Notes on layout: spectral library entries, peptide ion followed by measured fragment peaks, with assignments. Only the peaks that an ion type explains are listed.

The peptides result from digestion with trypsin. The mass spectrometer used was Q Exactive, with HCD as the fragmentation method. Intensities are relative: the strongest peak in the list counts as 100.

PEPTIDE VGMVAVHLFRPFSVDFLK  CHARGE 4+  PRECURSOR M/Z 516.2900
147.1126 <100> y1+
157.0969 <36> b2+
260.1964 <42> y2+
288.1372 <87> b3+
308.1711 <35> int AVH
359.1744 <53> int GMVA
407.2641 <63> y3+
502.6136 <58> y12+++
628.3430 <32> y10++
684.8818 <82> y11++
753.4160 <80> y12++
802.9498 <35> y13++
838.4688 <71> y14++
888.0031 <36> y15++
Est. probability: 99%

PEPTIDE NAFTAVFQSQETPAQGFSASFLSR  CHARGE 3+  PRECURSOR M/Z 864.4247
186.0871 <34> b2+
199.1072 <12> int TP
201.1230 <13> int LS
216.0977 <31> int QS
258.1083 <11> int QE
262.1505 <35> y2+
276.1336 <25> int FQ
297.1555 <48> int PAQ
316.1293 <11> b3-NH3+
333.1553 <40> b3+
416.1921 <17> b4-H2O+
487.2300 <30> b5-H2O+
505.2401 <19> b5+
522.3028 <14> y4+
541.2756 <22> y10-H2O++
586.2969 <13> b6-H2O+
587.2809 <14> b6-NH3+
604.3095 <22> b6+
609.3348 <34> y5+
634.3245 <29> y12++
680.3717 <29> y6+
767.4036 <64> y7+
914.4736 <29> y8+
971.4940 <97> y9+
1082.5331 <11> y10-NH3+
1099.5531 <36> y10+
1170.5887 <18> y11+
1267.6414 <100> y12+
1368.6899 <13> y13+
1369.6984 <13> y13+ iso1
Est. probability: 99%

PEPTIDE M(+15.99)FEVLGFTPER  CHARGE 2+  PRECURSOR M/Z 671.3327
102.0553 <6> immonium E
104.0533 <7> immonium M
120.0809 <100> immonium F
143.1178 <8> int LG-CO
171.1127 <7> int LG
175.1188 <20> y1+
201.1230 <12> int EV-CO
229.1180 <6> int EV
231.1127 <11> b2-CH4SO+
267.1161 <23> a2+
295.1109 <27> b2+
360.1549 <8> b3-CH4SO+
384.1865 <10> y3-NH3+
401.2148 <9> y3+
424.1531 <32> b3+
706.3508 <28> y6+
819.4352 <20> y7+
918.5032 <11> y8+
1047.5464 <6> y9+
Est. probability: 99%